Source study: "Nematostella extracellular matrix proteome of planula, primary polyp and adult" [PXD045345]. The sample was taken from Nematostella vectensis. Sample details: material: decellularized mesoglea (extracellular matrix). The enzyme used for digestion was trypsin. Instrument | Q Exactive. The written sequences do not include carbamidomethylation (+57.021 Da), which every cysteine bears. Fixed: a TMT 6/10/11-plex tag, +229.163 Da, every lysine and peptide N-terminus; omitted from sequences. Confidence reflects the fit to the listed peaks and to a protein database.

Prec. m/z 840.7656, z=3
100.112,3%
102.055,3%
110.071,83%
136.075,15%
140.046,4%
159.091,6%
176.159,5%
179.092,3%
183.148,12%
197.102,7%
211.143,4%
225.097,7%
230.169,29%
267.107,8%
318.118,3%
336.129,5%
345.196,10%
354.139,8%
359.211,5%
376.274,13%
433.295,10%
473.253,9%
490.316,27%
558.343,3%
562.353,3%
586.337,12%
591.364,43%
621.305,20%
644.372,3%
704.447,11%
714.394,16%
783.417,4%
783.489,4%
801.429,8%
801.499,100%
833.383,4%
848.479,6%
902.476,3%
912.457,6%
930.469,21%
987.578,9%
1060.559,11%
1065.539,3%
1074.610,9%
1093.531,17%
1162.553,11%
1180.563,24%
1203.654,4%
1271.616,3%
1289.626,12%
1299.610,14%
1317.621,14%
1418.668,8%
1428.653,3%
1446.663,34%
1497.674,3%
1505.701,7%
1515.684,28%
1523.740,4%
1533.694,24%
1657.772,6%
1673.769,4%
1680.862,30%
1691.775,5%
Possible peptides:
* DQIQSEYSHESWPITGGK (confidence 99%)
Chemical formula: C106[13C]8H172N26[15N]2O36 | Calculated mass: 2519.2698 Da | Share of listed intensity explained: 85% | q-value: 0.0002 | Organism: Nematostella vectensis | Residues whose order the peaks leave open: none
Assigned peaks: 102.055 -> imm. E, 110.071 -> imm. H, 136.075 -> imm. Y, 159.091 -> imm. W, 183.148 -> internal-PI-28, 197.102 -> internal-SH-28, 211.143 -> internal-PI, 225.097 -> internal-SH, 230.169 -> intact tag, 267.107 -> internal-HE, 336.129 -> internal-SHE-18, 345.196 -> b1, 354.139 -> internal-SHE, 376.274 -> y1, 433.295 -> y2, 473.253 -> b2, 490.316 -> y3, 558.343 -> a3, 586.337 -> b3, 591.364 -> y4, 704.447 -> y5, 714.394 -> b4, 783.417 -> b5-18, 783.489 -> y6-18, 801.429 -> b5, 801.499 -> y6, 902.476 -> a6, 912.457 -> b6-18, 930.469 -> b6, 987.578 -> y7, 1065.539 -> a7, 1074.610 -> y8, 1093.531 -> b7, 1162.553 -> b8-18, 1180.563 -> b8, 1203.654 -> y9, 1289.626 -> a9, 1299.610 -> b9-18, 1317.621 -> b9, 1418.668 -> a10, 1428.653 -> b10-18, 1446.663 -> b10, 1505.701 -> a11, 1515.684 -> b11-18, 1533.694 -> b11